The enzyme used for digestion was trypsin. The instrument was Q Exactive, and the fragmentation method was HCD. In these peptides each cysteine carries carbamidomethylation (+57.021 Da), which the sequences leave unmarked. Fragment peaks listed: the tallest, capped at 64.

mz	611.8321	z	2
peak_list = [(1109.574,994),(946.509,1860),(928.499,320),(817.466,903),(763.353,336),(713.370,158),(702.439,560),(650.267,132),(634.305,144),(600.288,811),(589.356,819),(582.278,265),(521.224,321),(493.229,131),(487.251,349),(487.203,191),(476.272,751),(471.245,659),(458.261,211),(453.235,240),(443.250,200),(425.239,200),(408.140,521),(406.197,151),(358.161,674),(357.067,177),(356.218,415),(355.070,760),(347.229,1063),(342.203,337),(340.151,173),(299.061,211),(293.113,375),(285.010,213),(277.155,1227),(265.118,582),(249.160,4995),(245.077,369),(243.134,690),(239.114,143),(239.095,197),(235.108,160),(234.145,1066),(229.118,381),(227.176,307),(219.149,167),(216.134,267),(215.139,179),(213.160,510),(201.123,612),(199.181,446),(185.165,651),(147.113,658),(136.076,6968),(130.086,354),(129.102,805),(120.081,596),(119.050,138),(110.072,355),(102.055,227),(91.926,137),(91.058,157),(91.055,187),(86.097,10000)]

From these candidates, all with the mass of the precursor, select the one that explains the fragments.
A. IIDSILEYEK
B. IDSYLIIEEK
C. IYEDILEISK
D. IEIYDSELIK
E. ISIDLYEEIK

C
Number of matched b and y ions: 4 for A, 3 for B, 13 for C, 6 for D and 3 for E.

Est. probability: 0.99
Labelled peaks: 147.113 = y1, 234.145 = y2, 347.229 = y3, 476.272 = y4, 589.356 = y5, 702.439 = y6, 817.466 = y7, 946.509 = y8, 1109.574 = y9, 277.155 = b2, 406.197 = b3, 521.224 = b4, 634.305 = b5, 129.102 = y1-H2O, 130.086 = y1-NH3, 216.134 = y2-H2O, 458.261 = y4-H2O, 928.499 = y8-H2O, 249.160 = a2, 493.229 = a4, 199.181 = internal-IL-CO, 201.123 = internal-IS, 215.139 = internal-LE-CO, 227.176 = internal-IL, 229.118 = internal-DI, 243.134 = internal-LE, 245.077 = internal-ED, 265.118 = internal-YE-CO, 293.113 = internal-YE, 340.151 = internal-EDI-H2O, 342.203 = internal-DIL, 356.218 = internal-ILE, 358.161 = internal-EDI, 408.140 = internal-YED, 443.250 = internal-LEIS, 471.245 = internal-EDIL, 86.097 = immonium L/I, 102.055 = immonium E, 136.076 = immonium Y